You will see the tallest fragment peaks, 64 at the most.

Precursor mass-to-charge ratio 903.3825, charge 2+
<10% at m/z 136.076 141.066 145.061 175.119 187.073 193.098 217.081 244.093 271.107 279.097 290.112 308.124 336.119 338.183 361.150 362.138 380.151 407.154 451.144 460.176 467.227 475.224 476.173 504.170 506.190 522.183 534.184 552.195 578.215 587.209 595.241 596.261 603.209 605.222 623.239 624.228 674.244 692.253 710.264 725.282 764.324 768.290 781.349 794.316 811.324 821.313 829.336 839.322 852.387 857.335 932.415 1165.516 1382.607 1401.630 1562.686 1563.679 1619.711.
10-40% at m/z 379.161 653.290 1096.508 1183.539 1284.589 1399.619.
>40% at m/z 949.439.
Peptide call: AN[Deamidated]GYDTSFPAQGEEYR 0.98
Elemental formula: C78H108N20O30 | Monoisotopic mass: 1804.7540 Da | Error: -2.0 ppm | Intensity explained: 86% | Bonds covered: 13 of 15 | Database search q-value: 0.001 | From protein: Probable arabinan endo-1,5-alpha-L-arabinosidase C (abnC, Q2U1X8) | Species: Aspergillus oryzae
Peak labels: immonium Y at 136.076; y1 at 175.119; b2 at 187.073; int DT at 217.081; b3 at 244.093; int YD at 279.097; int N[Deamidated]GY at 336.119; y2 at 338.183; a4 at 379.161; b4 at 407.154; int N[Deamidated]GYD at 451.144; y3 at 467.227; y8 2+ at 475.224; b5-H2O at 504.170; b5 at 522.183; a6 at 595.241; b6-H2O at 605.222; b6 at 623.239; y5 at 653.290; b7-H2O at 692.253; b7 at 710.264; y6-NH3 at 764.324; y6 at 781.349; a8 at 829.336; b8-H2O at 839.322; y7 at 852.387; b8 at 857.335; y8-NH3 at 932.415; y8 at 949.439; y9 at 1096.508; y10 at 1183.539; y11 at 1284.589; y12 at 1399.619; y13 at 1562.686; y13 isotope at 1563.679; y14 at 1619.711

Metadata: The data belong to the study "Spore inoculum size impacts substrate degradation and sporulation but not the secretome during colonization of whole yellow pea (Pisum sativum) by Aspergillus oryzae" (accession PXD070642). Species listed for the study: Lathyrus oleraceus and Aspergillus oryzae RIB40. Sample conditions: material: aqueous extract of colonized pea; time: 7 days; medium: whole yellow pea (solid-state fermentation). Peptides were generated by digestion with trypsin. The spectra were recorded on Orbitrap Exploris 480.